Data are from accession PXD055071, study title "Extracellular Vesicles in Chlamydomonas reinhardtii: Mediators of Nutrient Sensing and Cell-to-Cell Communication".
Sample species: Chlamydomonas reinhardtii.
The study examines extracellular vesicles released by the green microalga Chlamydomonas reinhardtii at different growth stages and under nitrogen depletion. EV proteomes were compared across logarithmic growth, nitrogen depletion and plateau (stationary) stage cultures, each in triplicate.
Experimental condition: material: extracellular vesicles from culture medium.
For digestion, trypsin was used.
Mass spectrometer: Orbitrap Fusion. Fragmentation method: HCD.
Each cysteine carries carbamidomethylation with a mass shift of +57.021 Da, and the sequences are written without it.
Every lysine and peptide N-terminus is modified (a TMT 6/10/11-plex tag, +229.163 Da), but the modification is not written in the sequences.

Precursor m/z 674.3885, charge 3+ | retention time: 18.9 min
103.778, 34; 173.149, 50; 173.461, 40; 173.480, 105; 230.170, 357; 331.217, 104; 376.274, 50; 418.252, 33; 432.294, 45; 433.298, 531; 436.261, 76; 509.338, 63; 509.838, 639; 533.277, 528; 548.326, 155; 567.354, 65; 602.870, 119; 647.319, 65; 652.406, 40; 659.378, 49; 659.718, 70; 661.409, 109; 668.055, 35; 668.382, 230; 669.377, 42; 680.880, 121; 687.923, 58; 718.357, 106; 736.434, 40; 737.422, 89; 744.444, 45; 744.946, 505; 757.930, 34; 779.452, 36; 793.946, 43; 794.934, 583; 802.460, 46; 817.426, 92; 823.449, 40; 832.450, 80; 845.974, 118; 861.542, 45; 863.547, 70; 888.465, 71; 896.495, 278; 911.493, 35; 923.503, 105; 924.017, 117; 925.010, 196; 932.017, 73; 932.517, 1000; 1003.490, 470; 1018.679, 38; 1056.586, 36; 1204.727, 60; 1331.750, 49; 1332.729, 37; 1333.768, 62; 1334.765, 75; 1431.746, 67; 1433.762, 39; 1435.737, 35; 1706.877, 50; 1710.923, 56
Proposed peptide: TSDNAVADKIDGK, 99%
Elemental formula: C78[13C]12H152N19[15N]3O29 | Precursor error: +1.4 ppm | Intensity explained: 63% | Cleavages seen: 12 of 12 | From protein: Flagellar associated protein (CHLRE_02g081050v5, A0A2K3E0J7) | Residues: 165-177 | Species: Chlamydomonas reinhardtii | Stretches of unproven order: none
Peak identities: 230.17 is cleaved tag | 331.22 is b1 | 376.27 is y1 | 418.25 is b2 | 433.30 is y2 | 509.84 is y5 2+ | 533.28 is b3 | 548.33 is y3 | 567.35 is y6 2+ | 602.87 is y7 2+ | 647.32 is b4 | 652.41 is y8 2+ | 661.41 is y4 | 668.38 is prec-H2O 3+ | 680.88 is b9 2+ | 687.92 is y9 2+ | 718.36 is b5 | 736.43 is y10-NH3 2+ | 737.42 is b10 2+ | 744.95 is y10 2+ | 793.95 is y11-NH3 2+ | 794.93 is b11 2+ | 802.46 is y11 2+ | 817.43 is b6 | 823.45 is b12 2+ | 845.97 is y12 2+ | 888.47 is b7 | 1003.49 is b8 | 1018.68 is y5 | 1204.73 is y7